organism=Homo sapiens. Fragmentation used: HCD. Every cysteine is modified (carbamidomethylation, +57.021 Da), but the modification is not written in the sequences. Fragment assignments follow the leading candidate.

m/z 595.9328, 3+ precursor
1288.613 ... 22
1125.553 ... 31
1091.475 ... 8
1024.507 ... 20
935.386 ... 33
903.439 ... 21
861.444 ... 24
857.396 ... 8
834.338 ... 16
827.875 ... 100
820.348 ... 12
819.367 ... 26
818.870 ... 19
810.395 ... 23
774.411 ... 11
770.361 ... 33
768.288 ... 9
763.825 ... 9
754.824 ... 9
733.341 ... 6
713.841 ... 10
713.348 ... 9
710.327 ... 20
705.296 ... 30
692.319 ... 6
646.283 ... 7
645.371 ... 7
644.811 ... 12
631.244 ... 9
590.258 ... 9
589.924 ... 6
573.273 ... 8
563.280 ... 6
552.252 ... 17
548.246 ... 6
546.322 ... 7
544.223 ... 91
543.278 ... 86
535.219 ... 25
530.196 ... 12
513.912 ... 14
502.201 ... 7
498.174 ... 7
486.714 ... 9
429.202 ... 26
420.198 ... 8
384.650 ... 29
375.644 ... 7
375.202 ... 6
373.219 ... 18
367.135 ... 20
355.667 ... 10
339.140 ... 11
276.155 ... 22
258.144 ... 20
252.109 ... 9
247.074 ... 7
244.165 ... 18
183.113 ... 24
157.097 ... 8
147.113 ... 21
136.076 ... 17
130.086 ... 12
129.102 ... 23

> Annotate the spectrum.
147.113 is y1 +K; 276.155 is y2 +E; 645.371 is y5 +NRV; 774.411 is y6 +E; 861.444 is y7 +S; 1024.507 is y8 +Y; 1125.553 is y9 +T; 563.280 is y9^2+; 1288.613 is y10 +Y; 644.811 is y10^2+; 713.348 is y11^2+ +H; 770.361 is y13^2+ +GG; 513.912 is y13^3+; 827.875 is y14^2+ +N[+0.9840]; 552.252 is y14^3+; 247.074 is b2 +MN[+0.9840]; 498.174 is b5 +GGH; 820.348 is b14^2+; 129.102 is y1-18; 130.086 is y1-17; 258.144 is y2-18; 733.341 is y12-17^2+; 818.870 is y14-18^2+; 819.367 is y14-17^2+; 589.924 is precursor-18^3+; 590.258 is precursor-17^3+; 252.109 is internal GGH; 367.135 is internal N[+0.9840]GGH; 136.076 is imm. Y

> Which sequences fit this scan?
* MN[+0.9840]GGHYTYSENRVEK [almost certain]